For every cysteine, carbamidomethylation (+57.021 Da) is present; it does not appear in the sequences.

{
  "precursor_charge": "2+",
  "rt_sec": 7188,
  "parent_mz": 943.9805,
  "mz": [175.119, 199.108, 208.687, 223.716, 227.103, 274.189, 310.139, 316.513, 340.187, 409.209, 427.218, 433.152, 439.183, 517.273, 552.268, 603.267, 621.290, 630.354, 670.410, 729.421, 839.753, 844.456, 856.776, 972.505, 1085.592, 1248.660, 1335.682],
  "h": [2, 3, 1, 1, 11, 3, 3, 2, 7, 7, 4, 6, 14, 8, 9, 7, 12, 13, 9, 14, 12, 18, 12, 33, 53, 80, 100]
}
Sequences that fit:
#1 [-17.0265]-QTPELSYLQDVLNEVR, probability 99%
Modified residues: cyclisation to pyroglutamate on the N-terminus | Error: +2.3 ppm | Matched intensity: 87% | Backbone bonds with an ion: 12 of 15 | Source protein: Cytochrome b-c1 complex subunit 7 (CHLRE_06g262700v5, A8HX89) | Residues: 87-102 | Precursor neutral mass: 1885.946 Da | Residues whose order the peaks leave open: Q1-P3, N13-E14
Assignments: 175.119: y1, 199.108: internal-TP, 227.103: internal-PE, 274.189: y2, 310.139: b3, 340.187: internal-PEL, 427.218: internal-PELS, 439.183: b4, 517.273: y4, 552.268: b5, 621.290: b6-H2O, 630.354: y5, 729.421: y6, 844.456: y7, 972.505: y8, 1085.592: y9, 1248.660: y10, 1335.682: y11

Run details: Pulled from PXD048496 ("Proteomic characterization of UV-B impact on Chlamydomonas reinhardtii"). In terms of species, the sample is from Chlamydomonas reinhardtii. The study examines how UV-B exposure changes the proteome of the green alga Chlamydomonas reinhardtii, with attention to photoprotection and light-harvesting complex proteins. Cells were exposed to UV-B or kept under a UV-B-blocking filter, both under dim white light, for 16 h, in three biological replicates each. Sample conditions: material: cells, membrane-enriched pellet; treatment: UV-B; time: 16 h; medium: High Salt Medium. enzyme=trypsin. Which instrument? Q Exactive HF.